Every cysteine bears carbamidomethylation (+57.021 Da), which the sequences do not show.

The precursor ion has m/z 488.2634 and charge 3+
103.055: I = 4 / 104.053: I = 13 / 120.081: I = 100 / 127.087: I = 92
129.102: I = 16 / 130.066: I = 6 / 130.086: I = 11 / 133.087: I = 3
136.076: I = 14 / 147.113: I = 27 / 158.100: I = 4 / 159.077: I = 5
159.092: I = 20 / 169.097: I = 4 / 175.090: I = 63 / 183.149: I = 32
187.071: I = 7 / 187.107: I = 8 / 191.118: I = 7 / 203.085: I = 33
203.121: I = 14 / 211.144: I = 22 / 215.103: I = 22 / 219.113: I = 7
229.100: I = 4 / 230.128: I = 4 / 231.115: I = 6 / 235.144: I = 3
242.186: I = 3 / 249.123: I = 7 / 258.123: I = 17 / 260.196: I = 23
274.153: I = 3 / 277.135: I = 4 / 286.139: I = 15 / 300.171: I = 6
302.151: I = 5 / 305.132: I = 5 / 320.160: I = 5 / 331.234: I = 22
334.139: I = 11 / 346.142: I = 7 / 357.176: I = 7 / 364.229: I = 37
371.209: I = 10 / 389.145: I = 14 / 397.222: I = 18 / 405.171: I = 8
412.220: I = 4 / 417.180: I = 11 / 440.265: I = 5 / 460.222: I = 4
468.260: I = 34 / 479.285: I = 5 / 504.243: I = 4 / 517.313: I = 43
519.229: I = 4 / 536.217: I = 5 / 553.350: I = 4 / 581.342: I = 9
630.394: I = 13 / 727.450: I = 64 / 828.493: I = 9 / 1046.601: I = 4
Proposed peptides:
  AMVDAFTPIWALK (almost certain)
Modifications: none; Elemental formula: C70H107N15O17S; Theoretical neutral mass: 1461.7690 Da; Share of listed intensity explained: 79%; Bonds covered: 10 of 12; Measured neutral mass: 1461.768 Da
Fragment ions:
103.055: I = 4 "n/a" / 104.053: I = 13 "M immonium" / 120.081: I = 100 "F immonium" / 127.087: I = 92 "n/a"
129.102: I = 16 "y(1)-H2O" / 130.066: I = 6 "n/a" / 130.086: I = 11 "y(1)-NH3" / 133.087: I = 3 "n/a"
136.076: I = 14 "n/a" / 147.113: I = 27 "y(1)" / 158.100: I = 4 "n/a" / 159.077: I = 5 "internal-DA-CO"
159.092: I = 20 "W immonium" / 169.097: I = 4 "n/a" / 175.090: I = 63 "a(2)" / 183.149: I = 32 "internal-PI-CO"
187.071: I = 7 "internal-DA" / 187.107: I = 8 "internal-VD-CO" / 191.118: I = 7 "internal-AF-CO" / 203.085: I = 33 "b(2)"
203.121: I = 14 "internal-MV-CO" / 211.144: I = 22 "internal-PI" / 215.103: I = 22 "internal-VD" / 219.113: I = 7 "internal-AF"
229.100: I = 4 "n/a" / 230.128: I = 4 "internal-WA-CO" / 231.115: I = 6 "internal-MV" / 235.144: I = 3 "n/a"
242.186: I = 3 "y(2)-H2O" / 249.123: I = 7 "internal-FT" / 258.123: I = 17 "internal-WA" / 260.196: I = 23 "y(2)"
274.153: I = 3 "n/a" / 277.135: I = 4 "n/a" / 286.139: I = 15 "internal-VDA" / 300.171: I = 6 "internal-IW"
302.151: I = 5 "b(3)" / 305.132: I = 5 "n/a" / 320.160: I = 5 "internal-AFT" / 331.234: I = 22 "y(3)"
334.139: I = 11 "internal-DAF" / 346.142: I = 7 "internal-MVD" / 357.176: I = 7 "n/a" / 364.229: I = 37 "y(6)++"
371.209: I = 10 "internal-IWA" / 389.145: I = 14 "n/a" / 397.222: I = 18 "internal-PIW" / 405.171: I = 8 "n/a"
412.220: I = 4 "n/a" / 417.180: I = 11 "b(4)" / 440.265: I = 5 "n/a" / 460.222: I = 4 "n/a"
468.260: I = 34 "internal-PIWA" / 479.285: I = 5 "y(8)-H2O++" / 504.243: I = 4 "n/a" / 517.313: I = 43 "y(4)"
519.229: I = 4 "n/a" / 536.217: I = 5 "n/a" / 553.350: I = 4 "n/a" / 581.342: I = 9 "internal-PIWAL"
630.394: I = 13 "y(5)" / 727.450: I = 64 "y(6)" / 828.493: I = 9 "y(7)" / 1046.601: I = 4 "y(9)"

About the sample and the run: Protease for the digest: trypsin. These are HCD spectra acquired on Q Exactive HF.